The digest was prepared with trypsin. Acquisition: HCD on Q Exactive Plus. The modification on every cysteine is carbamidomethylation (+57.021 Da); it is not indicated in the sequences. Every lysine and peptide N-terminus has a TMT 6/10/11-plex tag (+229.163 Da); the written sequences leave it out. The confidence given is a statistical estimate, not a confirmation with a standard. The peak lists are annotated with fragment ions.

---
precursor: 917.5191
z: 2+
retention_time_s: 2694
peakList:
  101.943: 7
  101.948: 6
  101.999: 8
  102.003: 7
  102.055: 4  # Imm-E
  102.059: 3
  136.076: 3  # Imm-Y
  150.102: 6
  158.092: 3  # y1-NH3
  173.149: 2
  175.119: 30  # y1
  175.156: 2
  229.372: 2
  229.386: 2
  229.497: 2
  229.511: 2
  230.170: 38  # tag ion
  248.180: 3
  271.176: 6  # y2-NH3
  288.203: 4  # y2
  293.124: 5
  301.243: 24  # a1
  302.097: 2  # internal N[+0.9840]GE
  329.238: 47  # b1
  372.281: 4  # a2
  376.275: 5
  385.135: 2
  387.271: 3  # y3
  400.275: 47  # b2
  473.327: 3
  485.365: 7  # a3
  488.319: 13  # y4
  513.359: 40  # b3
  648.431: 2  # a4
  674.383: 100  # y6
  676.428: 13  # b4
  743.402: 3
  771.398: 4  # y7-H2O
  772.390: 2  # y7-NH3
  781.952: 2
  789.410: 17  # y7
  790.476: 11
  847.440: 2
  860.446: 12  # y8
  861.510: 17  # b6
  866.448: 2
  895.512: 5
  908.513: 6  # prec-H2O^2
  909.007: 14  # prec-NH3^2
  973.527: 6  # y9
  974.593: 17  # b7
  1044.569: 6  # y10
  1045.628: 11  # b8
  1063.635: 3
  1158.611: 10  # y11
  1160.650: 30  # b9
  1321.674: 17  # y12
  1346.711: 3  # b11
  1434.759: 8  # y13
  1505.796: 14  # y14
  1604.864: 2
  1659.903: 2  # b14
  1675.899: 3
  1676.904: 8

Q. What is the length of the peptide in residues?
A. The peptide is 15 residues long.

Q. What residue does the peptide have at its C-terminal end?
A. That is arginine (R).

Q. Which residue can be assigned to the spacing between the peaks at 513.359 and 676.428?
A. Observed difference: 163.069. Matching residue: tyrosine (Y). Residue mass: 163.063.

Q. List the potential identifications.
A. {"VAIYNAIAN[+0.9840]GETVLR": "99%"}

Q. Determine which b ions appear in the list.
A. b1, b2, b3, b4, b6, b7, b8, b9, b11 and b14.

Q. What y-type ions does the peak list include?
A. y1, y2, y3, y4, y6, y7, y8, y9, y10, y11, y12, y13 and y14.

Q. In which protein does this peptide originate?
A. Cytidine deaminase (DQK91_14575, A0A6P1ZG99), residues 313 to 327.